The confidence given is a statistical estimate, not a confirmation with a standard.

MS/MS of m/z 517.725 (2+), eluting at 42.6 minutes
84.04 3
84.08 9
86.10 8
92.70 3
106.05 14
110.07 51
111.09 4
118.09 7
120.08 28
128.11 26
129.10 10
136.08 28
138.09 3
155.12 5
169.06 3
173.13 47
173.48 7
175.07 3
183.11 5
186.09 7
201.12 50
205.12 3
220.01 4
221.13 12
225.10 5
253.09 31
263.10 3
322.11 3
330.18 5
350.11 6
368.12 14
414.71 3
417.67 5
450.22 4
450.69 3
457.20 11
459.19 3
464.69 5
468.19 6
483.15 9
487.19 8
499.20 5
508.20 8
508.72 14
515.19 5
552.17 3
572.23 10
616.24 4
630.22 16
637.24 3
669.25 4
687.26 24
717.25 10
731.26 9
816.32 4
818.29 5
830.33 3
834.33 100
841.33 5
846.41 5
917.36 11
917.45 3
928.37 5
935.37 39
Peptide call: VTFDDHDSV
How sure: 99%
Modifications: none | Bond coverage: 7 of 8 | Observed mass: 1033.435 Da
Ion assignments: 834.33 y7 | 110.07 immonium H | 201.12 b2 | 173.13 a2 | 935.37 y8 | 253.09 DH internal | 120.08 immonium F | 687.26 y6 | 508.72 parent-H2O^2+ | 368.12 DDH internal | 917.36 b8 | 457.20 y4 | 572.23 y5 | 483.15 DDHD internal | 118.09 y1 | 468.19 y8^2+ | 515.19 FDDH internal | 330.18 b3-H2O | 417.67 y7^2+ | 183.11 b2-H2O | 225.10 DH-CO internal | 669.25 y6-H2O | 816.32 y7-H2O | 263.10 FD internal | 205.12 y2 | 830.33 b7 | 459.19 b8^2+

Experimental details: Origin (species): Homo sapiens. Conditions of this sample: run type: fraction series; strain: SK-N-MC expressing HLA-A*02:01; material: cells; health: Ewing sarcoma; treatment: interferon gamma; dose: 100 IU/mL; time: 24 h; extract: HLA class I peptides (bb7.2 immunoprecipitation); fraction: 3. The peptides were measured without protease digestion. Acquired on Orbitrap Fusion with HCD.